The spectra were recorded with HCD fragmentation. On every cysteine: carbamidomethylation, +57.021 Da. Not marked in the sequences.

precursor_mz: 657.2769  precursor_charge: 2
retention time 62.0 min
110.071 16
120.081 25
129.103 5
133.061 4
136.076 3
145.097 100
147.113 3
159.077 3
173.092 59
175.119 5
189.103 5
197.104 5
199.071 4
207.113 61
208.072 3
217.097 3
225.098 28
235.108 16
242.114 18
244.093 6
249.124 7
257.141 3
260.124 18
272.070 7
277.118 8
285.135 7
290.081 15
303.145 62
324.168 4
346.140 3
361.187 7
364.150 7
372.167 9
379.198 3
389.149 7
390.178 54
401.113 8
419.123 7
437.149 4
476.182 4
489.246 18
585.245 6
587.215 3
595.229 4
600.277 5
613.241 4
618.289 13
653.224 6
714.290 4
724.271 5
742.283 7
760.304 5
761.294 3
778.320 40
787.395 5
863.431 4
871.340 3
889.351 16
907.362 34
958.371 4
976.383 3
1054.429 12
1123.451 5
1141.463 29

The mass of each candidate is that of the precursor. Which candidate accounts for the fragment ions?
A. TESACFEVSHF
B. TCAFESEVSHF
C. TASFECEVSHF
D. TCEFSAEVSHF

TASFECEVSHF (C).

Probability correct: 0.99
Explained peaks: 145.10 a2, 303.15 y2, 207.11 SF-CO internal, 173.09 b2, 390.18 y3, 778.32 y6, 907.36 y7, 1141.46 y9, 225.10 SH internal, 120.08 imm F, 489.25 y4, 260.12 b3, 242.11 b3-H2O, 889.35 y7-H2O, 110.07 imm H, 235.11 SF internal, 290.08 EC internal, 618.29 y5, 1054.43 y8, 372.17 y3-H2O, 401.11 ECE-H2O internal, 277.12 FE internal, 272.07 EC-H2O internal, 249.12 FE-CO internal, 389.15 CEV internal, 419.12 ECE internal, 285.14 y2-H2O, 364.15 SFE internal, 1123.45 y9-H2O, 760.30 y6-H2O, 197.10 SH-CO internal, 600.28 y5-H2O, 437.15 FEC internal, 476.18 CEVS internal, 324.17 VSH internal, 159.08 AS internal, 346.14 SFE-H2O internal, 217.10 SF-H2O internal